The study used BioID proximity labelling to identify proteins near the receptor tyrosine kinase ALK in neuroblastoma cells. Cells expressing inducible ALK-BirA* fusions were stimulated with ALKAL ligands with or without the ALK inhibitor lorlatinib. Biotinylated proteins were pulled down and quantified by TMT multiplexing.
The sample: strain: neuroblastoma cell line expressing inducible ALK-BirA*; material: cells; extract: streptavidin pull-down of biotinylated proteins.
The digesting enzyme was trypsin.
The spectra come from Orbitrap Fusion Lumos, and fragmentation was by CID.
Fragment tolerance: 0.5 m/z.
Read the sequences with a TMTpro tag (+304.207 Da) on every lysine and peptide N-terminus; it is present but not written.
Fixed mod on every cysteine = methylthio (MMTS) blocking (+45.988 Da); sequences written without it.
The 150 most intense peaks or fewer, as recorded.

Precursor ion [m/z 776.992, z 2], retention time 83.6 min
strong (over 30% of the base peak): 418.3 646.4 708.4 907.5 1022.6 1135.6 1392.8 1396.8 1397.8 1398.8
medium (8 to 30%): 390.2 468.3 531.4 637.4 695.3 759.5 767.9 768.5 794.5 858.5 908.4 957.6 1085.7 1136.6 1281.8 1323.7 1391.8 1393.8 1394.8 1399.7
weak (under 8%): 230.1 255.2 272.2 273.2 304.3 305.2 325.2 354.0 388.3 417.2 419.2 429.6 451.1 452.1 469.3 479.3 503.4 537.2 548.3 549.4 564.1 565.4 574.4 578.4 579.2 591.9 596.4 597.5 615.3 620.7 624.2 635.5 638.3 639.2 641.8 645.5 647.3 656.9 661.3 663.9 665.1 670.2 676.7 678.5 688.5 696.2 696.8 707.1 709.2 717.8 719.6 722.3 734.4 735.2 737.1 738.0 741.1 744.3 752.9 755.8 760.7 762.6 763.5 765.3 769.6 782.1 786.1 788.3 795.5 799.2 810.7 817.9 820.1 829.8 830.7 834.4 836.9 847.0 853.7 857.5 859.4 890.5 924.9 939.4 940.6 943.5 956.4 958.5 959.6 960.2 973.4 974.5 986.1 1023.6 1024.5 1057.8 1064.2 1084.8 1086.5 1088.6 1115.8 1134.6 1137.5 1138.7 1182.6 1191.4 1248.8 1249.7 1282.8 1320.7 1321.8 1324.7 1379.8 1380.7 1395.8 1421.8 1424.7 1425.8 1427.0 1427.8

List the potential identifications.
1. LLDLVVQPVPR, probability 99%

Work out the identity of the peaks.
272.2 y2 +PR; 468.3 y4 +PV; 596.4 y5 +Q; 695.3 y6 +V; 794.5 y7 +V; 907.5 y8 +L; 1022.6 y9 +D; 1135.6 y10 +L; 418.3 b1 +L; 531.4 b2 +L; 646.4 b3 +D; 759.5 b4 +L; 858.5 b5 +V; 957.6 b6 +V; 1085.7 b7 +Q; 1281.8 b9 +PV; 255.2 y2-NH3; 579.2 y5-NH3; 390.2 a1; 767.9 precursor-H2O²⁺; 419.2 b1 M+1; 469.3 y4 M+1; 597.5 y5 M+1; 647.3 b3 M+1; 696.2 y6 M+1; 795.5 y7 M+1; 859.4 b5 M+1; 908.4 y8 M+1; 958.5 b6 M+1; 1023.6 y9 M+1; 1086.5 b7 M+1; 1136.6 y10 M+1; 1282.8 b9 M+1